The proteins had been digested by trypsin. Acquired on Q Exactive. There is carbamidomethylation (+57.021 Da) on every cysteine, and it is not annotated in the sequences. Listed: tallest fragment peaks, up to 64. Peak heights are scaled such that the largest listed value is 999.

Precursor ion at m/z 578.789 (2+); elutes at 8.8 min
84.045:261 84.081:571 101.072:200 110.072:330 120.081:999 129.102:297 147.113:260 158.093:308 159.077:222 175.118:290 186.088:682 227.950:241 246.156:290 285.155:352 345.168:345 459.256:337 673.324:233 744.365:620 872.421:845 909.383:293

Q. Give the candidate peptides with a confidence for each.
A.
1) NAVQASPEGQR	0.99

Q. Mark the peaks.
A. Imm-E-H2O = 84.045, Imm-Q = 101.072, a2 = 158.093, int(AS) = 159.077, y1 = 175.118, b2 = 186.088, b3 = 285.155, y6 = 673.324, y7 = 744.365, y8 = 872.421

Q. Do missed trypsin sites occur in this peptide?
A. No.

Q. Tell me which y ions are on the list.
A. y1, y6, y7 and y8.